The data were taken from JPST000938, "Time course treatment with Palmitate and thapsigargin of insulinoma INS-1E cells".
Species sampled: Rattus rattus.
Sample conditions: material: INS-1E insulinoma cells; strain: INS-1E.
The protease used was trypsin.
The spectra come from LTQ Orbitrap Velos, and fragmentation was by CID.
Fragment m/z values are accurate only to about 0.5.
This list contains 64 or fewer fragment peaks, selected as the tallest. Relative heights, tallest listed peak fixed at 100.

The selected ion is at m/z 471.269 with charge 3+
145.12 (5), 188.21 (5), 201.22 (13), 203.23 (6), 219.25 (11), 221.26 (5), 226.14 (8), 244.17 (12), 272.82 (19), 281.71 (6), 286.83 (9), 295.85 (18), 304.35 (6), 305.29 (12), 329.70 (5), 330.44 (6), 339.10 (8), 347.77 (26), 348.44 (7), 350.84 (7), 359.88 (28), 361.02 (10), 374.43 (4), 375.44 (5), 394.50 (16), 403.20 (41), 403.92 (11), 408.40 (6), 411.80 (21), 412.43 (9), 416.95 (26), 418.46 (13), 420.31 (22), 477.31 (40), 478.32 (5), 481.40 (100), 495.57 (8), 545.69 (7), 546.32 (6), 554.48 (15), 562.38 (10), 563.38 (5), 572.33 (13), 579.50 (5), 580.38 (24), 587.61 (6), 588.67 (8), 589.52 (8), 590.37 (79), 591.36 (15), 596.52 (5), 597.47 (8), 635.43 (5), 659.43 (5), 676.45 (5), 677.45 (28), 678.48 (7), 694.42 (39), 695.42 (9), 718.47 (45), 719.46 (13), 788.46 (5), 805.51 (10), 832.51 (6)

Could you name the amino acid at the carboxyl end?
Lysine, K.

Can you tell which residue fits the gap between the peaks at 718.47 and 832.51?
Difference 114.04, in line with asparagine (N) (residue mass 114.04).

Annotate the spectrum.
y2 +EK[iTRAQ8plex]: 580.38
y3 +N: 694.42
y3++: 347.77
y4++ +Q: 411.80
b1 +[iTRAQ8plex]-D: 420.31
b2 +G: 477.31
b3 +L: 590.37
b3++: 295.85
b4 +Q: 718.47
b4++: 359.88
b5 +N: 832.51
b5++: 416.95
b6++ +E: 481.40
y3-H2O: 676.45
y3-NH3: 677.45
y4-NH3: 805.51
b3-H2O: 572.33
a3 or y2-H2O: 562.38
b2 13C: 478.32
b3 13C: 591.36
y3-NH3 13C: 678.48
y3 13C: 695.42
b4 13C: 719.46

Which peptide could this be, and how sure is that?
[iTRAQ8plex]-DGLQNEK[iTRAQ8plex], probability 99%

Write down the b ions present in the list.
b1, b2, b3, b4, b5 and b6.

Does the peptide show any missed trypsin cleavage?
Missed sites: 0.